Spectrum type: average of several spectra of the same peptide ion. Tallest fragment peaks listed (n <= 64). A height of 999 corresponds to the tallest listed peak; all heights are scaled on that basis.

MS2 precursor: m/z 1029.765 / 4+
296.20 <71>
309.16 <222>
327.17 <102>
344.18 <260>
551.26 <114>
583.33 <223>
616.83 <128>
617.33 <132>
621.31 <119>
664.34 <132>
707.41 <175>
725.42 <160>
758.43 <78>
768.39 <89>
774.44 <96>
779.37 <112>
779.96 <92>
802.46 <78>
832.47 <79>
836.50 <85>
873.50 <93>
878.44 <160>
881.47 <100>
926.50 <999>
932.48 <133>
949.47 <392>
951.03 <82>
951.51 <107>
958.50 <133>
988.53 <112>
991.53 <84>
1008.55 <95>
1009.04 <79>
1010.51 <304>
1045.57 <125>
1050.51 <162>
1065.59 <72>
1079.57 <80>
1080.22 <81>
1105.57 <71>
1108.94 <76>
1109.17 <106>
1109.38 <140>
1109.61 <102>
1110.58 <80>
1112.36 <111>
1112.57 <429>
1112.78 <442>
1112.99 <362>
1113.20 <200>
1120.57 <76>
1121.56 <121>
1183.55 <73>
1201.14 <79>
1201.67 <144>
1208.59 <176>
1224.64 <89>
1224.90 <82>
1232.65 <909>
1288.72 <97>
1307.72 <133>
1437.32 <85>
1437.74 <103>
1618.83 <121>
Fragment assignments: {"774.44": "y6", "873.50": "y7 +V", "988.53": "y8 +D", "1232.65": "y10 +PF", "616.83": "y10(2+)", "621.31": "b5", "768.39": "b6 +F", "881.47": "b7 +L", "1010.51": "b8 +E", "1183.55": "b21-NH3(2+)", "617.33": "y10(2+) M+1"}
Potential peptides:
1) NQHQIFLEPEGLTSNEIYPN(+0.98)GISTSLPFDVQMQIVR: possible
2) NQHQIFLEPEGLTSN(+0.98)EIYPNGISTSLPFDVQMQIVR: unlikely

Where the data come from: Material from Escherichia coli was analysed. For these spectra the fragmentation method was HCD.